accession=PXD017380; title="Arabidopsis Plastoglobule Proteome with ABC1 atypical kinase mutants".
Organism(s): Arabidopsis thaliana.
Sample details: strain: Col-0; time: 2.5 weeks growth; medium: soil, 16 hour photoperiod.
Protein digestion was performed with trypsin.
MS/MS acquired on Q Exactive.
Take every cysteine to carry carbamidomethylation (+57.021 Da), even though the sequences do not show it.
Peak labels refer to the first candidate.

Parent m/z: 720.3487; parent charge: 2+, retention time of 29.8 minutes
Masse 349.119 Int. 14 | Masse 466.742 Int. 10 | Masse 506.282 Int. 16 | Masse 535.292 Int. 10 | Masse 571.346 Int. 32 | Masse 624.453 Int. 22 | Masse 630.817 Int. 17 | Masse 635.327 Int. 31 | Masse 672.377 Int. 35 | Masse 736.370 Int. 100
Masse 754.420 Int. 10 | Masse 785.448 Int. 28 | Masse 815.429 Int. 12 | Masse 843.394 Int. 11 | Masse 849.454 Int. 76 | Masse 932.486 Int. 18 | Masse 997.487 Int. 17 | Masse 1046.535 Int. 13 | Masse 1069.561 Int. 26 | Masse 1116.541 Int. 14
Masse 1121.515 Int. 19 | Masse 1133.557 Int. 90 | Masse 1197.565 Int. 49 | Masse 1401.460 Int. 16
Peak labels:
y4 506.28
y5 635.33
y6 736.37
y7 849.45
y10 1197.57
y8-CH4SO 932.49
y9-CH4SO 1046.54
internal SNM(ox) 349.12
Peptide matches: {"IESNM(ox)LTEM(ox)ALR": "90%"}
Modifications: oxidation on M5 and oxidation on M9
Chemical formula: C58H102N16O22S2
Monoisotopic mass: 1438.6796 Da
Precursor error: +2.3 ppm
Intensity explained: 46%
Bond coverage: 5 of 11
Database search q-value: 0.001
Order taken from the database: I1-E2, S3-M5, M9-R12